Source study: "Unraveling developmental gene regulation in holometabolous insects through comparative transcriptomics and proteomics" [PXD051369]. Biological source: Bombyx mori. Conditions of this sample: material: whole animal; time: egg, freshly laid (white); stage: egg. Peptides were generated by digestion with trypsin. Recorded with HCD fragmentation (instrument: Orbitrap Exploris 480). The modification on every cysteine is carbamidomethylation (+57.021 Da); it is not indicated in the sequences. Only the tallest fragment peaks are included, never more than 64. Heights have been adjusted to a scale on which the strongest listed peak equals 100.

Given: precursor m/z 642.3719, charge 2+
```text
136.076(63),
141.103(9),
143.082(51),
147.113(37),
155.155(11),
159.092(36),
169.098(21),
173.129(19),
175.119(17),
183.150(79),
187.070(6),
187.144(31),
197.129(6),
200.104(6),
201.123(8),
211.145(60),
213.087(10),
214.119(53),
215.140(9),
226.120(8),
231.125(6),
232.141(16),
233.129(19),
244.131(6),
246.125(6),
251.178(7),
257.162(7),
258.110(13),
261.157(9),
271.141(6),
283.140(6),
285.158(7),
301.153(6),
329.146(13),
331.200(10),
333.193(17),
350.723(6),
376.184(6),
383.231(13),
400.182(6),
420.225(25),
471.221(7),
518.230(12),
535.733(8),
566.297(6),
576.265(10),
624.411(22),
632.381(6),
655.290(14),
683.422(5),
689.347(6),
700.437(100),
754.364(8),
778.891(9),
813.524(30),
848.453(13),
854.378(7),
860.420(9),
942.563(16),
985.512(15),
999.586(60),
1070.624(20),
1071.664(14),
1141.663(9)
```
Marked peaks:
mz,ion
175.12,y1 +R
700.44,y6
350.72,y6++
813.52,y7 +L
942.56,y8 +E
999.59,y9 +G
1070.62,y10 +A
1141.66,y11 +A
143.08,b2 +AA
214.12,b3 +A
285.16,b4 +A
471.22,b6 +GE
566.30,b7-H2O
257.16,a4
200.10,int. AAG
258.11,int. AGE
271.14,int. AAAG
329.15,int. AAGE
Ranking:
#1 AAAAGELPLTTLR [confident]
Mods: none; Molecular formula: C56H98N16O18; Precursor error: +3.7 ppm; Matched intensity: 37%; Bonds covered: 7 of 12; Measured neutral mass: 1282.729 Da; Residues whose order the peaks leave open: P8-L12
Looks chimeric with: SIYKPILEYQLAEDGGK/3 at m/z 642.01, with y1 147.11, b2 201.12, y3 261.16, y4 376.18, y6 576.27, y7 689.35